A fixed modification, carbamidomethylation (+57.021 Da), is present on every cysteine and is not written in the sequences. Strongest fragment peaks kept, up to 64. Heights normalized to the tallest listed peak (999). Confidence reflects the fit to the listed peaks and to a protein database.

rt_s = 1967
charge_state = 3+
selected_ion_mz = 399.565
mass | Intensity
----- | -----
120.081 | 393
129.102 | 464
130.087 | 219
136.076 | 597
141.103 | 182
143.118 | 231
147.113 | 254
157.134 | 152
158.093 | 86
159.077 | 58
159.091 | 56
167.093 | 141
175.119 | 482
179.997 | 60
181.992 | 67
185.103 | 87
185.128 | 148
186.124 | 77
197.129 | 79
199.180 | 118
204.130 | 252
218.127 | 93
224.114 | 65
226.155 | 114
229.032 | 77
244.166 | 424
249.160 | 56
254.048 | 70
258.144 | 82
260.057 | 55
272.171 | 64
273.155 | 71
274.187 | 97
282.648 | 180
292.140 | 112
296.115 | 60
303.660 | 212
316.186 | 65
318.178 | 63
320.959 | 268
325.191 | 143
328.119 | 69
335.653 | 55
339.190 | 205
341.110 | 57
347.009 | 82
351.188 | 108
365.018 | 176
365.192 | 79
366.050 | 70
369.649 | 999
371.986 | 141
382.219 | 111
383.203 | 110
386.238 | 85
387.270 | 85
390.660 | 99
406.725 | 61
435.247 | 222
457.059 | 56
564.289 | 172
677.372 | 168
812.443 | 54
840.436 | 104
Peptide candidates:
1. (+27.99)-RIHELYLPK 0.75
2. another sequence or form 0.25
Neutral mass: 1195.673 Da
Ion assignments:
y1-H2O+ 129.102
y1-NH3+ 130.087
imm. Y 136.076
y1+ 147.113
b1+ 185.103
b3++ 218.127
y2-H2O+ 226.155
y2+ 244.166
b4++ 282.648
b5++ 339.190
b3+ 435.247
b4+ 564.289
b5+ 677.372
a6+ 812.443
b6+ 840.436

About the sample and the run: Proteolysis: trypsin. The instrument was Q Exactive HF, and the fragmentation method was HCD.